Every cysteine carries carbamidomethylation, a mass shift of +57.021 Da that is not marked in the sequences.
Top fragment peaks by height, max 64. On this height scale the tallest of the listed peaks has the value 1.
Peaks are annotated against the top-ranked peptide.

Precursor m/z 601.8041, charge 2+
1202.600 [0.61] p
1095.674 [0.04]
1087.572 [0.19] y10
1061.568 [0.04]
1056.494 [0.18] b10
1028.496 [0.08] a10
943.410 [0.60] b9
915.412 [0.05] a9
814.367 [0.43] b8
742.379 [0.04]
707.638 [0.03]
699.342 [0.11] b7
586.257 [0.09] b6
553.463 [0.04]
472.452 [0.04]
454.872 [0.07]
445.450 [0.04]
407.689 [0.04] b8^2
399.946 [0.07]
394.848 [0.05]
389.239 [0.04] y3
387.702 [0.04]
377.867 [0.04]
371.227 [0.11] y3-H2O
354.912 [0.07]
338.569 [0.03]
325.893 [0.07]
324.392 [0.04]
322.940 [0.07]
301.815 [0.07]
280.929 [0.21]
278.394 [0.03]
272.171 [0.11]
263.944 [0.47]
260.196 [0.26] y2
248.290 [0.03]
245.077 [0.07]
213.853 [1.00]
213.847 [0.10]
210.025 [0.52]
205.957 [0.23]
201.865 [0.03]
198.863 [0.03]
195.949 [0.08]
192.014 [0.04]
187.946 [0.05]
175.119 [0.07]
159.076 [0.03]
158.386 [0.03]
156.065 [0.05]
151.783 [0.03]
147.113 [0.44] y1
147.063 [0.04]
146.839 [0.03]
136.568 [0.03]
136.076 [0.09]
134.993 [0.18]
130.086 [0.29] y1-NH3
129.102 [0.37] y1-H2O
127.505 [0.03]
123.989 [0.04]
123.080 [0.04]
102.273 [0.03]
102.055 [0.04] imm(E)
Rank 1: DGRDAALDEIK (prob. 99%)
Modifications: none; Molecular formula: C49H83N15O20; Protein's organism: Synechocystis sp.; Order taken from the database: G2-A6

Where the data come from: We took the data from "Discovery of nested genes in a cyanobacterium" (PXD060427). The sample was obtained from Synechocystis sp. PCC 6803. High-density culture, rhamnose induction 24 h, bead lysis, DDM solubilisation, anti-FLAG M2 co-IP, FLAG peptide elution; Lys-C/trypsin digestion, StageTip cleanup; EASY-nLC 1200 C18 36 min gradient, Q Exactive HF DDA top7 HCD. Sample details: strain: PCC 6803; material: cells; genotype: wild type with plasmid pVZ322S expressing Slr1079-3xFLAG; treatment: bait: Slr1079-3xFLAG; time: 24 h after rhamnose induction; medium: CD medium (high-density cultivation); extract: anti-FLAG co-immunoprecipitation eluate. Enzyme used for proteolysis: trypsin. MS/MS acquired on Q Exactive HF. Charge deconvolution was applied to those fragments whose charge was readable.